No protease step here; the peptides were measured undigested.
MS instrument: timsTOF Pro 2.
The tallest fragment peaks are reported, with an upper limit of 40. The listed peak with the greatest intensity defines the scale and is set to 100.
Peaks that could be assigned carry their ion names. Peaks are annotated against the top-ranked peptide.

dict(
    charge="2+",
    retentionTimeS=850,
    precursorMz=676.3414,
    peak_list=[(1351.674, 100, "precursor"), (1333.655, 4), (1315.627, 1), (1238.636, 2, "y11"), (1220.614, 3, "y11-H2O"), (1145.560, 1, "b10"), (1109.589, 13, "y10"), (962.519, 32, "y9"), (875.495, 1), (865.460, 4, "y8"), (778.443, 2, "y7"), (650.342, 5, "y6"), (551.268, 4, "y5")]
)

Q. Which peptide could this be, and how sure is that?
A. [Acetyl]-AEFPSKVSTRTS
Chance of being right: 99%
Other candidates: none found

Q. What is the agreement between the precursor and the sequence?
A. A theoretical m/z of 676.3462 puts the error at -7.2 ppm.

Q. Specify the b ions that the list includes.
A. b10.